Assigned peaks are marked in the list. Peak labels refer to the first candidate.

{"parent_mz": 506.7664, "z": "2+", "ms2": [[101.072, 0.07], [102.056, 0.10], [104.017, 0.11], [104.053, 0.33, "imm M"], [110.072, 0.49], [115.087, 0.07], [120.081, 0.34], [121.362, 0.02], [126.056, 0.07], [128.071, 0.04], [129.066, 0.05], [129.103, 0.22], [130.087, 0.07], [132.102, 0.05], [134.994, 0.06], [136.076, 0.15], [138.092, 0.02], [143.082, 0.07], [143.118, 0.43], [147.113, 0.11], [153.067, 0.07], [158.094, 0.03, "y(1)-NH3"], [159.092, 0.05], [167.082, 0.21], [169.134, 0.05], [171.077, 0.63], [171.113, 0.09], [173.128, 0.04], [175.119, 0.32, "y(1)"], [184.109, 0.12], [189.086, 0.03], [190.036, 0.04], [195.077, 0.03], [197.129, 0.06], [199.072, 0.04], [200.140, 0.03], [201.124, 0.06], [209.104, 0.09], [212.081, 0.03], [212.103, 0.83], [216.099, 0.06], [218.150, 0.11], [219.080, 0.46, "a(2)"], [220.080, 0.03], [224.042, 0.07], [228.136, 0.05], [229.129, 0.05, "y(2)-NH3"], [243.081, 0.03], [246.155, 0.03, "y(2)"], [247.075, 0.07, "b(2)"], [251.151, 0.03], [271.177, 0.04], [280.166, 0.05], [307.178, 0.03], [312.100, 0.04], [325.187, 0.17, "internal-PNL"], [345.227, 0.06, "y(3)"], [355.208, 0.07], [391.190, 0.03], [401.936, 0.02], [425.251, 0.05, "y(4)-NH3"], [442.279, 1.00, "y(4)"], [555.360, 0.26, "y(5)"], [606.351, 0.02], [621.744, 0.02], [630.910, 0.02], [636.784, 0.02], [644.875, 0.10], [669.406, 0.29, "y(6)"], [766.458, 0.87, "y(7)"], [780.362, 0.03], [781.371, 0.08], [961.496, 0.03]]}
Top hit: DMPNLPVAR
Assignment confidence: 0.99
Formula: C43H73N13O13S
Calculated monoisotopic mass: 1011.5172 Da
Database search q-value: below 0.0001
Source protein: L-arabinose isomerase (araA, P94523)
Location: 414-422
Precursor neutral mass: 1011.518 Da

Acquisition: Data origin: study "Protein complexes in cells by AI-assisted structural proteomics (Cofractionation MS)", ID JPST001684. In terms of species, the sample is from Bacillus subtilis subsp. subtilis str. 168. The study maps protein–protein interactions in Bacillus subtilis by combining in-cell crosslinking MS, co-fractionation MS and AlphaFold-Multimer structure prediction. In this co-fractionation dataset, lysates of cells crosslinked in vivo with DSSO and of untreated cells (three replicates each) were separated by size exclusion chromatography and fractions analysed by label-free LC-MS/MS to compare co-elution profiles. Sample details: strain: 168. The protease here was trypsin. These spectra were measured on Q Exactive.